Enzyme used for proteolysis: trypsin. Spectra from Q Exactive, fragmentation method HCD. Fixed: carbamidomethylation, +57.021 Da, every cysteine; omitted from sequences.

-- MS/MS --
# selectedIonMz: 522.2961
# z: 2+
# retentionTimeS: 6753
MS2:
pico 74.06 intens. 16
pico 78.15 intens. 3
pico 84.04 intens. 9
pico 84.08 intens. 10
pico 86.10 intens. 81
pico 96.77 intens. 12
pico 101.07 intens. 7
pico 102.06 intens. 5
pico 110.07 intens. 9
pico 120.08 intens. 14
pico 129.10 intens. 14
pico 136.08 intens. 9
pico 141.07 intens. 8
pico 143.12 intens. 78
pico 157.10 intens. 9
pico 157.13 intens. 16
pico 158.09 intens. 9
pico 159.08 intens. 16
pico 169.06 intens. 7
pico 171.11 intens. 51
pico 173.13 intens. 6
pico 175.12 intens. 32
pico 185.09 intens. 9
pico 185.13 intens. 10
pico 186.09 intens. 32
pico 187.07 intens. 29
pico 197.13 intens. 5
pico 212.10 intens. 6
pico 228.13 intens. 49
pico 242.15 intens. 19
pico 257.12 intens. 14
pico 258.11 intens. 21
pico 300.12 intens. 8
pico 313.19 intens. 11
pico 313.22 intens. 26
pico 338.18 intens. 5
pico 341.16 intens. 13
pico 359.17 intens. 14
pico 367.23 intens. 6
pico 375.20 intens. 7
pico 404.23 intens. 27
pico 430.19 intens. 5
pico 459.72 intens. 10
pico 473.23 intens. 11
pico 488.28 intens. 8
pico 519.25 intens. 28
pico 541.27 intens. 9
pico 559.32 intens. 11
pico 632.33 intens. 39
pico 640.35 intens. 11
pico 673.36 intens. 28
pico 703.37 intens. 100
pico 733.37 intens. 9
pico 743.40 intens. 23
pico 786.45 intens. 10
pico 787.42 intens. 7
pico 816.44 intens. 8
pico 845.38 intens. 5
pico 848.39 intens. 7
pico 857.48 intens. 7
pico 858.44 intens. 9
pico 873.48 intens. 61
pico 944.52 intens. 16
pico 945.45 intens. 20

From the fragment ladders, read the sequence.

The 2+ precursor ion, m/z 522.2961, has neutral mass 1042.578 Da.

y ladder from the C-terminus, baseline water + proton = 19.018:
y1 175.12: +156.10 = R
y? 404.23: +229.11 = maybe Q + T; order not shown
y? 519.25: +115.02 = D
y? 632.33: +113.08 = L/I
y? 703.37: +71.04 = A
y? 873.48: +170.11 = maybe A + V, or G + L/I; order not shown
y? 944.52: +71.04 = A
Gap between the last y ion and the whole peptide (MH+): 99.06 = V

b series, N-terminal end first, starting from the mass of a proton (1.007):
b2 171.11: +170.10 = maybe A + V, or G + L/I; order not shown
b3 228.13: +57.02 = G

Given the precursor mass, the b ion at 228.13 and the y ion at 703.37 break bonds that are 113.09 apart: L/I

The steps fix VAGLALD[229.11]R, where a mass stands for residues that they leave open. Leu and Ile weigh the same, so both are written L.

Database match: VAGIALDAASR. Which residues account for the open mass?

229.11 Da is AAS, whose residues add up to 229.106.
Its calculated mass is 1042.577 Da, and the precursor gives 1042.578.

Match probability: 99%
Ion assignments: y(7) 703.37, imm. L/I 86.10, a(2) 143.12, y(9) 873.48, b(2) 171.11, b(3) 228.13, y(6) 632.33, y(1) 175.12, int(DA) 187.07, y(5) 519.25, y(4) 404.23, int(DAA) 258.11, int(AGI) 242.15, y(10) 944.52, int(IA-CO) 157.13, int(AS) 159.08, int(AGIA) 313.19, int(IA) 185.13, y(1)-NH3 158.09, int(AS-H2O) 141.07